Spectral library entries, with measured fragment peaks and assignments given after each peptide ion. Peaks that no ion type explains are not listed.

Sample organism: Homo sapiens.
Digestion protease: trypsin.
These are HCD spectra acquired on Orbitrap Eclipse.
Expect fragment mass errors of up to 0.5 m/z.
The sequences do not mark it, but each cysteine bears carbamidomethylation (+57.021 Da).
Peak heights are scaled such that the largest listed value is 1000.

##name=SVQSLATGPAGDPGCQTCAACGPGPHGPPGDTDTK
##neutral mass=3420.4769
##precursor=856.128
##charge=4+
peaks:
1) 187.13: 112 [b2]
2) 248.12: 164 [y2]
3) 402.26: 113 [b4]
4) 464.40: 92 [y4]
5) 579.24: 61 [y5]
6) 638.58: 63 [y13++]
7) 687.40: 163 [b7]
8) 780.36: 1000 [y23+++]
9) 817.79: 64 [y17++]
10) 818.72: 96 [y24+++]
11) 830.41: 113 [y8]
12) 893.78: 339 [y27+++]
13) 939.49: 65 [y19-H2O++]
14) 948.68: 148 [y19++]
15) 970.04: 116 [y30+++]
16) 1012.82: 159 [y20++]
17) 1121.32: 139 [y22++]
18) 1169.61: 564 [y23++]
19) 1255.59: 62 [y25++]
P(correct): 99%

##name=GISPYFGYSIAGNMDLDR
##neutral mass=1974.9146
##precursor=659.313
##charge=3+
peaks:
1) 119.99: 430 [immonium F]
2) 136.02: 377 [immonium Y]
3) 143.13: 388 [a2]
4) 171.07: 167 [b2]
5) 175.12: 167 [y1]
6) 258.12: 166 [b3]
7) 403.15: 204 [y3]
8) 518.31: 286 [y4 or b5]
9) 607.33: 142 [b12++]
10) 649.26: 231 [y5]
11) 656.32: 176 [y12++]
12) 763.35: 243 [y6]
13) 803.38: 172 [y7-NH3]
14) 820.45: 709 [y7]
15) 821.39: 190 [y7 iso1]
16) 891.49: 1000 [y8]
17) 892.47: 275 [y8 iso1]
18) 901.61: 158 [b17++]
19) 972.47: 191 [b9]
20) 1004.52: 220 [y9]
P(correct): 99%

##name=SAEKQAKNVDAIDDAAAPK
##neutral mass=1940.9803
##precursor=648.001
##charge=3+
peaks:
1) 129.05: 230 [y1-H2O]
2) 147.24: 220 [y1]
3) 159.03: 126 [b2]
4) 226.27: 168 [y2-H2O]
5) 244.12: 924 [y2]
6) 469.78: 136 [b9-H2O++]
7) 600.72: 186 [y12++]
8) 687.48: 180 [y7]
9) 734.85: 1000 [b14-H2O++ or b14-NH3++]
10) 743.79: 289 [b14++]
11) 763.97: 205 [y15++]
12) 800.35: 211 [y8]
13) 814.72: 343 [b16++]
P(correct): 99%

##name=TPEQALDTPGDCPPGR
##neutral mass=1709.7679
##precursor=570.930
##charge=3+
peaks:
1) 198.97: 97 [b2]
2) 329.04: 160 [y3]
3) 409.27: 97 [y4-NH3]
4) 426.14: 1000 [y4]
5) 427.14: 125 [y4 iso1]
6) 428.21: 546 [y8++]
7) 456.28: 198 [b4]
8) 527.15: 131 [b5]
9) 563.17: 92 [b11++]
10) 586.25: 256 [y5]
11) 755.37: 222 [b7]
12) 758.30: 352 [y7]
13) 855.38: 300 [y8]
P(correct): 99%